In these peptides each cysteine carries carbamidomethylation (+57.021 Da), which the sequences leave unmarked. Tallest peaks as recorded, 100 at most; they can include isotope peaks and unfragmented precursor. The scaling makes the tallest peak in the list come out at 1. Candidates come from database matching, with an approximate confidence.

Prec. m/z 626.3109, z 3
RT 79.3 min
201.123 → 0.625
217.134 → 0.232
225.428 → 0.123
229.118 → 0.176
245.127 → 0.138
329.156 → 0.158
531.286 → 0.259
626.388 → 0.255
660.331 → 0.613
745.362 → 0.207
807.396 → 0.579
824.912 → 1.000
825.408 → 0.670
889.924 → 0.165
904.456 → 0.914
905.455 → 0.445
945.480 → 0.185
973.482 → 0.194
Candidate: VENERPFTPFEEQVR
Est. probability: 0.90
Next best: none found
Modifications: none; Formula: C83H125N23O27; Mass error: -0.3 ppm; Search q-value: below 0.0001; Protein match: NADP-dependent oxidoreductase domain-containing protein (CHLRE_17g699900v5, A0A2K3CNV0); Position in protein: 165-179; Species: Chlamydomonas reinhardtii; Neutral mass: 1875.911 Da; Stretches of unproven order: V1-E2, N3-T8, E12-R15
Matched peaks: a2 = 201.123; internal PF-CO = 217.134; b2 = 229.118; internal PF = 245.127; y4 = 531.286; y5 = 660.331; y6 = 807.396; y13++ = 824.912; y13++ isotope = 825.408; y7 = 904.456; y7 isotope = 905.455; a8 = 945.480; b8 = 973.482

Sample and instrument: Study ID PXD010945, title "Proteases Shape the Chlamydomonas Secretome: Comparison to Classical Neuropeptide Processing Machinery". Source species: Chlamydomonas reinhardtii. The sample: material: soluble secretome of mating gametes; extract: SDS-PAGE gel slice, tryptic digest. Proteins were proteolysed with trypsin. Spectra from Orbitrap Fusion.